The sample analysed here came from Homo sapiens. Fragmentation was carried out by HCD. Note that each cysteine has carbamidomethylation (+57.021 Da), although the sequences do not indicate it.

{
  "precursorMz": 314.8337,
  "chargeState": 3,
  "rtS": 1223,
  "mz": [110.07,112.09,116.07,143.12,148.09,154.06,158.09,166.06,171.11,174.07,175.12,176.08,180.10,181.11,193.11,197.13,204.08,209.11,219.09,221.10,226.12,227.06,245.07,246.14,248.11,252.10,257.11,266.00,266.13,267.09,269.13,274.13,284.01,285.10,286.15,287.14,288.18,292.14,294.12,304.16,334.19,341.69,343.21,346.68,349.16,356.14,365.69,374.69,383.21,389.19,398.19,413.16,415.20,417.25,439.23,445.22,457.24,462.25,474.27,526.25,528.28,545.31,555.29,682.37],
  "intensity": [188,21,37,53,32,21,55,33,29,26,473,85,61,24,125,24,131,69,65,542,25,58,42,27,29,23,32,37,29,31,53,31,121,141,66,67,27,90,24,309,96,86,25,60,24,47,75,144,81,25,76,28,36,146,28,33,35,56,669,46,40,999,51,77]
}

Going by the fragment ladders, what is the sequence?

Precursor (3+) at m/z 314.8337: neutral mass 941.479 Da.

y series read C-terminus first; origin at water plus a proton (19.018):
y1 175.12: +156.10 = R
y2 304.16: +129.04 = E
y3 417.25: +113.09 = L/I
y4 474.27: +57.02 = G
y5 545.31: +71.04 = A
y6 682.37: +137.06 = H
From the final y ion to the full peptide (MH+): 260.12 = a mass that would fit L/I + M(+15.99), or P + Y

Series: b; read from: N-terminus; start: a proton (1.007):
b? 398.19: +397.18 = an unread stretch
b? 526.25: +128.06 = a mass that would fit Q, or A + G
MH+ - H2O - last b ion: 398.23 = an unread stretch

That gives [gap 260.12]HAGLER; these steps do not settle the rest. Leu and Ile weigh the same, so both are written L.

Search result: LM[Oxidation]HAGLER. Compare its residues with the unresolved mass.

The gap of 260.12 is LM[Oxidation], calculated 260.119.
Whole peptide: calculated 941.475 Da, measured 941.479.

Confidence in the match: 99%
Identified fragments:
imm(H)	110.07
imm(R-NH3)	112.09
int. GL-CO	143.12
y1-NH3	158.09
int. GL	171.11
y1	175.12
int. HA-CO	181.11
b2-CH4SO	197.13
int. HA	209.11
int. M[Oxidation]H-CO	257.11
int. HAG	266.13
int. M[Oxidation]H	285.10
y2-H2O	286.15
y2-NH3	287.14
y2	304.16
b3-CH4SO	334.19
y6(2+)	341.69
int. M[Oxidation]HA	356.14
y7-CH4SO(2+)	383.21
b3	398.19
int. M[Oxidation]HAG	413.16
y7(2+)	415.20
y3	417.25
y4-NH3	457.24
b5-CH4SO	462.25
y4	474.27
b5	526.25
y5-NH3	528.28
y5	545.31
y6	682.37